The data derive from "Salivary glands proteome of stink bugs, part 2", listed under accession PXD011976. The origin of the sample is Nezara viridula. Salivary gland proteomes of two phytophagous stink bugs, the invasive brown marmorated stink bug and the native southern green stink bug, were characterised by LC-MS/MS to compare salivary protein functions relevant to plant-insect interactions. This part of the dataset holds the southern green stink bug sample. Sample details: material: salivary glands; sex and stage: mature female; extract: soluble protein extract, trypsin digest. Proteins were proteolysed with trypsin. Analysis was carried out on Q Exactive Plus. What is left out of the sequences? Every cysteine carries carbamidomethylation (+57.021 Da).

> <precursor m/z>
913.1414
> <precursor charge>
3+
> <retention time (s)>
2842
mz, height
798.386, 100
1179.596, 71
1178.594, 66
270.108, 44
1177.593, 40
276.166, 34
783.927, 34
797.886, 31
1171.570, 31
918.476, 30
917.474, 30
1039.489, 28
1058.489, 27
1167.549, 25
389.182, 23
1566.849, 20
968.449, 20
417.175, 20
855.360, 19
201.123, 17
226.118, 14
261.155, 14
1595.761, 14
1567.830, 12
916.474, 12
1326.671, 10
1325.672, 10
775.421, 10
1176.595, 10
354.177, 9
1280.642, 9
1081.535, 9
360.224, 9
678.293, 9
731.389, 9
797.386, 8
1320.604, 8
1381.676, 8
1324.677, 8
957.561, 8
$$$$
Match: FHSINTGSVDIPQQQQLLEEIVNK - 0.90
Molecular formula: C120H193N33O40
Precursor error: -2.1 ppm
Explained intensity: 18%
Precursor neutral mass: 2736.402 Da
Stretches of unproven order: F1-D10, P12-Q16, E19-I21, N23-K24
Matched peaks: 783.927: y13(2+); 1171.570: b11; 1058.489: b10; 1566.849: y13; 261.155: y2; 775.421: y13-17(2+); 360.224: y3; 731.389: y6; 957.561: y8